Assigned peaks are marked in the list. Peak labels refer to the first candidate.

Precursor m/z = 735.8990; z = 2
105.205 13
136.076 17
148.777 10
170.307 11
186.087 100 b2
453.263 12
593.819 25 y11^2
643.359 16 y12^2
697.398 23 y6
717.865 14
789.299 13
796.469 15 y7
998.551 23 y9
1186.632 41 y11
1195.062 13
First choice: ANVSTTTVSHVINK (high, 90%)
PTMs: none
Molecular formula: C62H107N19O22
Calculated mass: 1469.7838 Da
Error: -0.2 ppm
Explained intensity: 70%
Cleavages seen: 5 of 13
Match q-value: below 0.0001
Protein: HTH-type transcriptional repressor PurR (purR, P0ACP8)
Protein positions: 11-24
Taxon: Escherichia coli
Neutral mass: 1469.783 Da
Stretches of unproven order: A1-N2, S4-T5, S9-K14

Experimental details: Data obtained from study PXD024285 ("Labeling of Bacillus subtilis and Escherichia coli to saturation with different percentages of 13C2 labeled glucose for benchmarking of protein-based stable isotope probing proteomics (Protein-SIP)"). Organisms in this study: Escherichia coli and Bacillus subtilis subsp. subtilis 6051-HGW. Sample details: strain: K12; material: cells; medium: M9 minimal medium with glucose; treatment: glucose-2-13C labeling; dose: 0% 13C2 glucose (natural abundance). enzyme=trypsin. Instrument and fragmentation method: Q Exactive Plus, HCD.